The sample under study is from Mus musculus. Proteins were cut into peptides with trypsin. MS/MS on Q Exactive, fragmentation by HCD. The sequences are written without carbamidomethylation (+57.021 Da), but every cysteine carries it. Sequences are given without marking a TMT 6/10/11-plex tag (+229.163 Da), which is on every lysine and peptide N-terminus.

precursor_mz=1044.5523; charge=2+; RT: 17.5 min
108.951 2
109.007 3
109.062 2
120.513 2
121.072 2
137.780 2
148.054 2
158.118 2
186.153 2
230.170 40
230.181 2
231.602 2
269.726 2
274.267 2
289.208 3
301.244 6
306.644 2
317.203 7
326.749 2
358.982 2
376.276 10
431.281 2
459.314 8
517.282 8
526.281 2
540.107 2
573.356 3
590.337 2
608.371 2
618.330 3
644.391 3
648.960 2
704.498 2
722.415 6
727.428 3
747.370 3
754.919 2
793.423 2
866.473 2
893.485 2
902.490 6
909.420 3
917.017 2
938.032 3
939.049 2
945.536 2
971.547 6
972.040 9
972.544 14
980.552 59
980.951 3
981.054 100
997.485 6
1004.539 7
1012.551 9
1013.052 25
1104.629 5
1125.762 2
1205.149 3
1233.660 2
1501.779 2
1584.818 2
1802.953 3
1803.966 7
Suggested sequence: SAETEKEM[Oxidation]ANM[Oxidation]K - highly likely, 90%
Modified residues: oxidation on M8 and oxidation on M11
Formula: C78[13C]12H153N18[15N]3O30S2
Backbone bonds with an ion: 7 of 11
Measured neutral mass: 2087.090 Da
Stretches of unproven order: A2-E3, M8-M11
Peaks accounted for: 376.28 [y1], 317.20 [b1], 517.28 [b3], 618.33 [b4], 747.37 [b5], 1104.63 [b6], 1233.66 [b7], 459.31 [y2-CH4SO], 573.36 [y3-CH4SO], 644.39 [y4-CH4SO], 289.21 [a1], 590.34 [a4], 1012.55 [precursor-CH4SO++], 230.17 [whole tag]